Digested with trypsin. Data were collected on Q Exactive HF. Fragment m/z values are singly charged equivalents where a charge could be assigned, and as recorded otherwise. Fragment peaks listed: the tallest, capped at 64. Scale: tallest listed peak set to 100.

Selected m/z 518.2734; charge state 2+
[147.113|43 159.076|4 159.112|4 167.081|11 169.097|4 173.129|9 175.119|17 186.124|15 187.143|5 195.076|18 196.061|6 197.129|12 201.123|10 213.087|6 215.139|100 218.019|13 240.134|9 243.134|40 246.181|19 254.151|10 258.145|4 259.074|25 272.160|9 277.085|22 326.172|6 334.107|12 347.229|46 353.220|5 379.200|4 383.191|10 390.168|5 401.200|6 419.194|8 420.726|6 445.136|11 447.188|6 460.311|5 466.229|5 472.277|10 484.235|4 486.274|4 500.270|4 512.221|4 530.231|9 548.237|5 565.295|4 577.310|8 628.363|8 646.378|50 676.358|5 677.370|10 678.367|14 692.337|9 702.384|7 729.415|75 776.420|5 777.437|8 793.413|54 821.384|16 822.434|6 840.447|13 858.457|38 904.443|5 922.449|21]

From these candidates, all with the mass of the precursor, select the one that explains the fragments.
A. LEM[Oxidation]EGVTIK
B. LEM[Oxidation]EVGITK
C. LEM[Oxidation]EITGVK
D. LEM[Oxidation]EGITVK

Select D (LEM[Oxidation]EGITVK).

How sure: 0.99
Fragment ions: 147.113 [y1] | 173.129 [internal-TV-CO] | 201.123 [internal-TV] | 215.139 [a2] | 243.134 [b2] | 246.181 [y2] | 254.151 [internal-GIT-H2O] | 259.074 [internal-EM[Oxidation]-H2O] | 272.160 [internal-GIT] | 277.085 [internal-EM[Oxidation]] | 326.172 [b3-CH4SO] | 334.107 [internal-M[Oxidation]EG] | 347.229 [y3] | 390.168 [b3] | 401.200 [internal-EGIT] | 447.188 [internal-M[Oxidation]EGI] | 460.311 [y4] | 486.274 [prec-CH4SO^2] | 628.363 [y6-H2O] | 646.378 [y6] | 729.415 [y7-CH4SO] | 793.413 [y7] | 858.457 [y8-CH4SO] | 904.443 [y8-H2O] | 922.449 [y8]